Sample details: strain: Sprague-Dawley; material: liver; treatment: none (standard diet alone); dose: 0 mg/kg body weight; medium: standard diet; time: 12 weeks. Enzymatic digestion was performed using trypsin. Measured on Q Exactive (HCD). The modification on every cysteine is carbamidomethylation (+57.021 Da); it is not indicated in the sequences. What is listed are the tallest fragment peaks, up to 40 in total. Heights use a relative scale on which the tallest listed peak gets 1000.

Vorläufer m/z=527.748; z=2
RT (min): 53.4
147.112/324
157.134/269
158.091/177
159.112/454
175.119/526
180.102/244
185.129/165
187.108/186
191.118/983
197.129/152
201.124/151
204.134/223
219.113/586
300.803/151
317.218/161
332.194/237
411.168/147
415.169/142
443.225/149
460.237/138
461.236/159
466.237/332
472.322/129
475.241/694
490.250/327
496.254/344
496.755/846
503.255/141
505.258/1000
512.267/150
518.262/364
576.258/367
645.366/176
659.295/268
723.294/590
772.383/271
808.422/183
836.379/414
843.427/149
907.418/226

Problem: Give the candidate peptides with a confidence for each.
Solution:
1. FALM[Oxidation]DEQGK - firm

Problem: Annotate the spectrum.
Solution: [(147.112, "y1"), (187.108, "y2-NH3"), (191.118, "a2"), (204.134, "y2"), (219.113, "b2"), (332.194, "b3"), (443.225, "y4-H2O"), (461.236, "y4"), (576.258, "y5"), (659.295, "y6-CH4SO"), (723.294, "b6"), (772.383, "y7-CH4SO"), (836.379, "y7"), (907.418, "y8")]